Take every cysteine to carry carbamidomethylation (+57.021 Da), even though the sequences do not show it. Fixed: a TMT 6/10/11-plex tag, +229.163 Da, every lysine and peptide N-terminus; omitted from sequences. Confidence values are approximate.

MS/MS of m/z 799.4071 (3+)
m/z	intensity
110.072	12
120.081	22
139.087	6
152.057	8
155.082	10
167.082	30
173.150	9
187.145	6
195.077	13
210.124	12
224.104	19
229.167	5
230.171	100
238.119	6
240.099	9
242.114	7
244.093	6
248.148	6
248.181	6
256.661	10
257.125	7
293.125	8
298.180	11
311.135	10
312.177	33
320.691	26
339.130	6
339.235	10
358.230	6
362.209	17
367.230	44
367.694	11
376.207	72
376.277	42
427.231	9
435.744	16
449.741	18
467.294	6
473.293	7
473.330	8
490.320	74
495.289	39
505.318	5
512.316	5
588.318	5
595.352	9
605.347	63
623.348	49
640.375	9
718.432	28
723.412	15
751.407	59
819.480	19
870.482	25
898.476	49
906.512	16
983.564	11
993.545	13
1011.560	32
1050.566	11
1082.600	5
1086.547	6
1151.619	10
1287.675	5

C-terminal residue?
K (lysine).

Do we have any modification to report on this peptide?
Yes, list phosphorylation on S8.

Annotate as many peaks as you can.
376.277 y1; 490.320 y2; 605.347 y3; 718.432 y4; 819.480 y5; 906.512 y6; 993.545 y7; 1050.566 y8; 367.230 b1; 495.289 b2; 248.148 b2²⁺; 623.348 b3; 312.177 b3²⁺; 751.407 b4; 376.207 b4²⁺; 898.476 b5; 449.741 b5²⁺; 1011.560 b6; 1082.600 b7; 473.293 y2-NH3; 588.318 y3-NH3; 1287.675 y11-H3PO4; 367.694 b4-NH3²⁺; 1151.619 b8-H3PO4; 339.235 a1; 467.294 a2; 595.352 a3; 723.412 a4; 870.482 a5; 983.564 a6; 155.082 int(PG); 224.104 int(PGS-H2O); 242.114 int(PGS); 257.125 int(QQ); 110.072 immonium H; 120.081 immonium F; 230.171 tag ion

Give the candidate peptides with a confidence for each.
1. HQQQFLAS(ph)PGSSTIDNK - 98%

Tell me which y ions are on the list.
y1, y2, y3, y4, y5, y6, y7 and y8.

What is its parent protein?
Exportin-4 (Xpo4, Q9ESJ0), residues 514 to 530.